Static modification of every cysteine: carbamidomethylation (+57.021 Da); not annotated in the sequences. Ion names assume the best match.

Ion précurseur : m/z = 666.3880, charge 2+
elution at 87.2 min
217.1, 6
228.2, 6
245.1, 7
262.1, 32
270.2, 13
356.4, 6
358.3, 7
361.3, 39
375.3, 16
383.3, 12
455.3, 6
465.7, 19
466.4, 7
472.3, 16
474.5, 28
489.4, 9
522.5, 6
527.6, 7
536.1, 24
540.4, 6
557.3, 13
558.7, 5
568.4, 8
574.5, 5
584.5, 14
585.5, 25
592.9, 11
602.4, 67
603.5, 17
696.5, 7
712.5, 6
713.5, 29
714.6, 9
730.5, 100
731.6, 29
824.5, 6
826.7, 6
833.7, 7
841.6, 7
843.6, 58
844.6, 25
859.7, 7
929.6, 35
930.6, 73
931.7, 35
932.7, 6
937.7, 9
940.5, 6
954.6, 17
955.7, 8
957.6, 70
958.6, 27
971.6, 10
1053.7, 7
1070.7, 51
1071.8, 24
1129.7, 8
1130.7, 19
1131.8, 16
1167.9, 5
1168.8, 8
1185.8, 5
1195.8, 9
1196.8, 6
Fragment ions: 361.3 is y3, 474.5 is y4, 730.5 is y6, 843.6 is y7, 957.6 is y8, 1070.7 is y9, 536.1 is y9 2+, 592.9 is y10 2+, 262.1 is b2, 375.3 is b3, 489.4 is b4, 971.6 is b8, 1185.8 is b10, 940.5 is y8-NH3, 1053.7 is y9-NH3, 245.1 is b2-NH3, 358.3 is b3-NH3, 472.3 is b4-NH3, 841.6 is b7-NH3, 954.6 is b8-NH3, 574.5 is a5, 584.5 is y5-H2O or b5-H2O, 585.5 is y5-NH3 or b5-NH3, 602.4 is y5 or b5, 713.5 is b6-NH3 or y6-NH3, 731.6 is y6 isotope, 844.6 is y7 isotope, 955.7 is b8-NH3 isotope, 958.6 is y8 isotope, 1071.8 is y9 isotope
Putative peptide: FNLNLQQITLK (high, 99%)
Intensity explained: 65%
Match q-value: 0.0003
Neutral mass: 1330.761 Da
Residues whose order the peaks leave open: T9-L10

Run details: Organisms in this study: Mesomycoplasma hyopneumoniae 232 and Mycoplasma feriruminatoris. The protein sample was treated with trypsin for digestion. Fragmentation was carried out by CID, with LTQ Orbitrap Velos as the instrument. Expect fragment mass errors of up to 0.5 m/z.